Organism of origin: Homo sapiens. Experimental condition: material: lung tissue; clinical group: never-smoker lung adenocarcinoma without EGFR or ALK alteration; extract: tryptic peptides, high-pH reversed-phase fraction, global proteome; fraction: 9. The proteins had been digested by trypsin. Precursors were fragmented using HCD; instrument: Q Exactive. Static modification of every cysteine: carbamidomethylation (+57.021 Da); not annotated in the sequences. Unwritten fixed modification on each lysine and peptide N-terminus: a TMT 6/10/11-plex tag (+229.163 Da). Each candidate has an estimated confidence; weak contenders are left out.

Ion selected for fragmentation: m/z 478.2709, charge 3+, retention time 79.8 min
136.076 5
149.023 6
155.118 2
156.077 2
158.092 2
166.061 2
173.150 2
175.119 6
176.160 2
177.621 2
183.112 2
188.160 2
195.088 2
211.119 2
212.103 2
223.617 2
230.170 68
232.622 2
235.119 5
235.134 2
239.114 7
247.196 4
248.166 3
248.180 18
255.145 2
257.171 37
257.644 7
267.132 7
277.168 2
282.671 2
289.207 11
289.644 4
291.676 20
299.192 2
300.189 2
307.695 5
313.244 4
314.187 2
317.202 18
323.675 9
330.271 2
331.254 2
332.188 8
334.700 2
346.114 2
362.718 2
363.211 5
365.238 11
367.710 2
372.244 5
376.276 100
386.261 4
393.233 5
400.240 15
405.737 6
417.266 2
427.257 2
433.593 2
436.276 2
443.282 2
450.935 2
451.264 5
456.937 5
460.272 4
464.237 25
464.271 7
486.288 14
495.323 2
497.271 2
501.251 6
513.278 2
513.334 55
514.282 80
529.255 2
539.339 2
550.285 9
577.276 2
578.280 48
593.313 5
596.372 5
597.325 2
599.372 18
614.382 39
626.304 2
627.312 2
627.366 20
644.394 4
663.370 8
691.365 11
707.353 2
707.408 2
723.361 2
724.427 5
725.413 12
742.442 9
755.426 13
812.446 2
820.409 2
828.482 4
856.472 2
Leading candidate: SM(ox)NIQTHK
Confidence in the match: 99%
Precursor error: -0.1 ppm
Intensity explained: 68%
Cleavages seen: 7 of 7
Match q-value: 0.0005
Peaks accounted for: int. TH-28 211.12; whole tag 230.17; int. TH 239.11; y2(2+) 257.17; a1 289.21; y3(2+) 307.70; b1 317.20; y4-18(2+) 362.72; y4-17(2+) 363.21; y1 376.28; b2-64 400.24; parent-64(3+) 456.94; b2 464.24; y2-18 495.32; y2 513.33; b3-64 514.28; a3 550.29; b3 578.28; y3-18 596.37; y3 614.38; b4-64 627.37; a4 663.37; b4 691.37; y4-18 724.43; y4-17 725.41; y4 742.44; b5-64 755.43; b6-64 856.47